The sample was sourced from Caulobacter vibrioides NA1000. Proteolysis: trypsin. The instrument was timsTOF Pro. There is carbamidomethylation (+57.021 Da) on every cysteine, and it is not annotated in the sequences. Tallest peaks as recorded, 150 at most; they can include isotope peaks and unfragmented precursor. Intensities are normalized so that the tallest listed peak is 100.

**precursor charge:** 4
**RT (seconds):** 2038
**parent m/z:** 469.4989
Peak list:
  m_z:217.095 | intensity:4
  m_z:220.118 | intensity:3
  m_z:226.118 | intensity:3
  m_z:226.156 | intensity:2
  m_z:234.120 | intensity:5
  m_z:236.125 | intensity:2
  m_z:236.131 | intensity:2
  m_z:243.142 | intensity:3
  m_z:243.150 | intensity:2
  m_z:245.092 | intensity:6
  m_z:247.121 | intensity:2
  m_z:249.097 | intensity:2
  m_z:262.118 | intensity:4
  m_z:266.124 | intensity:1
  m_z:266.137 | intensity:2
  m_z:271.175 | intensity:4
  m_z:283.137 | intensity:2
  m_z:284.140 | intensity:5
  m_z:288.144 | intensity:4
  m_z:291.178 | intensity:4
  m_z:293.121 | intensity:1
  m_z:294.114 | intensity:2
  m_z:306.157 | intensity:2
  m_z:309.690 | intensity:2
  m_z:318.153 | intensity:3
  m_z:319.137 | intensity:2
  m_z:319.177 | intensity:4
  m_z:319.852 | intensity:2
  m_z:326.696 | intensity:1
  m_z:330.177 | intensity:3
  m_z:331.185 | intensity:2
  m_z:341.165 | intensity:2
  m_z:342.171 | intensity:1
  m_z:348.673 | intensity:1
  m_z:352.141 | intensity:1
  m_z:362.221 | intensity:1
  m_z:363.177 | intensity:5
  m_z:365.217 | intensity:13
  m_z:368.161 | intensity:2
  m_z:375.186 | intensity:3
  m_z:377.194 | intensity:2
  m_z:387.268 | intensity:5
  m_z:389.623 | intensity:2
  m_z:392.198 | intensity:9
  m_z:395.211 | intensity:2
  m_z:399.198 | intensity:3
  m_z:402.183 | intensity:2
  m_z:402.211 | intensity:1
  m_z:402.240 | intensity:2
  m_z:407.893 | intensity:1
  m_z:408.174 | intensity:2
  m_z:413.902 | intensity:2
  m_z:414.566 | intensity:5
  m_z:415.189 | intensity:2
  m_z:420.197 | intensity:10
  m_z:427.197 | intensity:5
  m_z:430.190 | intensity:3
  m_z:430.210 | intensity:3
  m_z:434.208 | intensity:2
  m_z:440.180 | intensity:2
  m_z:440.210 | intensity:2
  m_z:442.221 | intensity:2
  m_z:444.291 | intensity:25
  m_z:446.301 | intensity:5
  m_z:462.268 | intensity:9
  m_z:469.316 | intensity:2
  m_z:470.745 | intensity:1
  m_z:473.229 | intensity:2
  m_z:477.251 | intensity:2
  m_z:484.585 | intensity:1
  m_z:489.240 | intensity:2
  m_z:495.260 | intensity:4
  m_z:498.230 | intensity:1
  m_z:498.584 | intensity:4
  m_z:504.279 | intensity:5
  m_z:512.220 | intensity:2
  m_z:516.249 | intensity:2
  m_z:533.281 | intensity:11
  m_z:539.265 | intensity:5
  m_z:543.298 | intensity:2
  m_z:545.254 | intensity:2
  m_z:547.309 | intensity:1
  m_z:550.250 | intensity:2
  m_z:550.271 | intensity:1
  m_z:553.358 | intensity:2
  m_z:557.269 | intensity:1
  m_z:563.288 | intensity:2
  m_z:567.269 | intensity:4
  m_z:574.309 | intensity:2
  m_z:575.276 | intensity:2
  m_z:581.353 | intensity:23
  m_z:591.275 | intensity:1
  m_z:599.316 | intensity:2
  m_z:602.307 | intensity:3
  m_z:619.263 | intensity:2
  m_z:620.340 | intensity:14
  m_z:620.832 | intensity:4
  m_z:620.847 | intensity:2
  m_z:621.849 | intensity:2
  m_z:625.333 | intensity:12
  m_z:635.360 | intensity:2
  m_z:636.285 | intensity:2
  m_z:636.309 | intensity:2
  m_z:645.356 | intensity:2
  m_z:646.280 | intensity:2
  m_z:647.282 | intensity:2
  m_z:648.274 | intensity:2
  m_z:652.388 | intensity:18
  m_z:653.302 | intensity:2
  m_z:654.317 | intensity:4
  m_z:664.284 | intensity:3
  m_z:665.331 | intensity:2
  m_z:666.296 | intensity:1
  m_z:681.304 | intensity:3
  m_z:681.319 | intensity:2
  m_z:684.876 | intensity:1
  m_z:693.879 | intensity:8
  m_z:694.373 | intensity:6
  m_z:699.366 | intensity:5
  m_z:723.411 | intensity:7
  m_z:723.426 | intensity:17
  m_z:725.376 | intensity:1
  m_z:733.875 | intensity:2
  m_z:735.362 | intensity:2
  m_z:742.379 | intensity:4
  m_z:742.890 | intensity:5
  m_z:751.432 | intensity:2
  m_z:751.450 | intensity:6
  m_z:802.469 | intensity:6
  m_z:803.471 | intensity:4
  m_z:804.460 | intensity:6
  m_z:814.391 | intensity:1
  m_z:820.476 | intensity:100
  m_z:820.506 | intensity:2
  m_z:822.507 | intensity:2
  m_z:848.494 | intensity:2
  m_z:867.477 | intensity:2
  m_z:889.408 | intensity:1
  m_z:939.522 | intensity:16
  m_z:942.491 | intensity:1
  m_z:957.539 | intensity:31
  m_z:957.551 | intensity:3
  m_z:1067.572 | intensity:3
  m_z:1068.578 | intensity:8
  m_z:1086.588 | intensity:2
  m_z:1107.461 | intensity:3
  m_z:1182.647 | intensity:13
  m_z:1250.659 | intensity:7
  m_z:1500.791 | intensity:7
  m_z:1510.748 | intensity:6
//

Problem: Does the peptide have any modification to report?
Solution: No modification to report.

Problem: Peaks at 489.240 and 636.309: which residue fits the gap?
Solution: The gap is 147.069, which matches phenylalanine (F), residue mass 147.068.

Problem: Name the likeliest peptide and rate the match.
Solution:
#1 FNINFGPQHPAAHGVLR: 99%

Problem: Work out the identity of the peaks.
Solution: 226.118 is int(PQ), 234.120 is a2, 245.092 is b2-NH3, 262.118 is b2, 266.124 is int(QH), 271.175 is y2-NH3, 283.137 is int(GPQ), 291.178 is y5²⁺, 306.157 is int(HPA), 319.852 is y9³⁺, 326.696 is y6²⁺, 362.221 is y7²⁺, 363.177 is int(PQH), 377.194 is int(HPAA), 387.268 is y3, 413.902 is y12³⁺, 420.197 is int(GPQH), 430.210 is int(FGPQ), 444.291 is y4, 489.240 is b4, 533.281 is int(PAAHGV), 543.298 is y10²⁺, 581.353 is y5, 602.307 is int(PQHPAA), 620.340 is y12²⁺, 620.847 is y12²⁺ isotope, 635.360 is y6-NH3, 636.309 is b5, 652.388 is y6, 693.879 is y13²⁺, 723.426 is y7, 742.379 is y14-NH3²⁺, 820.476 is y8, 957.539 is y9, 1068.578 is y10-NH3, 1182.647 is y11, 1500.791 is y14

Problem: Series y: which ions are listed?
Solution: y3, y4, y5, y6, y7, y8, y9, y10, y11, y12, y13 and y14.

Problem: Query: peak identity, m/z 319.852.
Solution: The peak at m/z 319.852 is assigned to y9³⁺, which represents the last 9 residues (HPAAHGVLR), charge 3+.